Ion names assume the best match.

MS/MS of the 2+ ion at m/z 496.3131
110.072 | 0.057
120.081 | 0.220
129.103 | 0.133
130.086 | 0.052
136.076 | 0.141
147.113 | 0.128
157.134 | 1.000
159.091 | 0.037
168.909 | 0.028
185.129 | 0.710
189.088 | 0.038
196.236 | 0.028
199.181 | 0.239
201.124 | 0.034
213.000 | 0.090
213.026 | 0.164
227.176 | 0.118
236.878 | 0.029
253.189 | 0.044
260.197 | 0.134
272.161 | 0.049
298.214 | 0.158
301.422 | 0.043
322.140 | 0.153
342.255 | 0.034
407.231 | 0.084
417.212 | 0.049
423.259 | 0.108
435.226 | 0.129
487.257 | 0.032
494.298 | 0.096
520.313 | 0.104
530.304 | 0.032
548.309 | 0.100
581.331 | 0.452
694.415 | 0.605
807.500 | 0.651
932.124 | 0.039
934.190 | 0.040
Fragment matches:
ion	m/z
y1 +K	147.113
y2 +I	260.197
y3 +Y	423.259
y4 +A	494.298
y5 +S	581.331
y6 +L	694.415
y7 +L	807.500
b2 +AL	185.129
b3 +L	298.214
y1-H2O	129.103
y1-NH3	130.086
a2	157.134
LL-CO internal	199.181
LS internal	201.124
LL internal	227.176
LSA internal	272.161
SAY internal	322.140
LSAY internal	435.226
immonium Y	136.076
Possible peptides:
1) ALLLSAYIK (prob. 99%)
Mods: none; Elemental formula: C48H82N10O12; Calculated monoisotopic mass: 990.6114 Da; Precursor error: +0.3 ppm; Matched intensity: 80%; Bond coverage: 7 of 8; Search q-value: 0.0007; Protein: AP-2 complex subunit alpha (ap2a1, A0AB32TP30); Position in protein: 539-547; Protein's organism: Danio rerio; Neutral mass: 990.612 Da; Stretches of unproven order: A1-L2

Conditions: Species: Danio rerio. Digestion of the proteins employed trypsin. The mass spectrometer used was Q Exactive HF, with HCD as the fragmentation method.